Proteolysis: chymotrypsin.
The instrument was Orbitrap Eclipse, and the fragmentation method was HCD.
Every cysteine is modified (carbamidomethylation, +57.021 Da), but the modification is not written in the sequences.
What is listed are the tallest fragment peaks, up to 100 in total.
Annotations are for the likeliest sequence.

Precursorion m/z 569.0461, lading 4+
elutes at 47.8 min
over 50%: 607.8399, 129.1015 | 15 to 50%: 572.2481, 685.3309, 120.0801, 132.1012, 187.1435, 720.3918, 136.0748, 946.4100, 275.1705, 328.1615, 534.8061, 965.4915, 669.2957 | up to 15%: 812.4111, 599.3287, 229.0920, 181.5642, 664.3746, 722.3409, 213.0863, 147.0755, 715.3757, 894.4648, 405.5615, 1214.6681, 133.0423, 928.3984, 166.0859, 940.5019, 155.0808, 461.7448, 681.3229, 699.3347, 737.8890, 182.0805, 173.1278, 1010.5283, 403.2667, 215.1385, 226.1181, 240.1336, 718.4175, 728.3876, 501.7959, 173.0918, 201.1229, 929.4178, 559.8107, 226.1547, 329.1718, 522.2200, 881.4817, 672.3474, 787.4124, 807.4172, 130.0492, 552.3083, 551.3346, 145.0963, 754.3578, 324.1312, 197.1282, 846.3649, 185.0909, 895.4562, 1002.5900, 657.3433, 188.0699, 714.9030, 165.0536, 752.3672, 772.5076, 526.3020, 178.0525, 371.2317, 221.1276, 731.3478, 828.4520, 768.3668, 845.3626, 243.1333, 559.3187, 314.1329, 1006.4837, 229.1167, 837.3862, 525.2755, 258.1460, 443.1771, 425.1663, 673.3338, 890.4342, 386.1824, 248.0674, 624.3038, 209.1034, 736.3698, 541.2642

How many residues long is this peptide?
Number of residues: 19.

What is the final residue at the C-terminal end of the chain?
Q, glutamine.

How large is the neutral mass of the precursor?
(m/z − 1.00728) × 4 = 2272.155 Da.

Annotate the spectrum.
y(10)++ at 607.8399, b(5) at 572.2481, b(6) at 685.3309, Imm-F at 120.0801, b(8) at 946.4100, y(2) at 275.1705, y(10)-NH3++ at 599.3287, y(11)++ at 664.3746, y(1) at 147.0755, y(10)+++ at 405.5615, y(10) at 1214.6681, Imm-C(cam) at 133.0423, b(8)-H2O at 928.3984, int(PDTEKQ) at 699.3347, y(3) at 403.2667, y(8)++ at 501.7959, y(1)-NH3 at 130.0492, int(HAD) at 324.1312, y(8) at 1002.5900, y(12)++ at 714.9030, y(6) at 772.5076, a(2) at 221.1276, b(7) at 845.3626, y(9)++ at 559.3187, int(PDT) at 314.1329, b(4)++ at 229.1167, y(2)-NH3 at 258.1460, int(PDTE) at 443.1771, b(3) at 386.1824, b(16)+++ at 624.3038

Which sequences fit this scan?
TFHADICTLPDTEKQIKKQ (prob. 0.99)

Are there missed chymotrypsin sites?
Yes: after F2 (1 in all).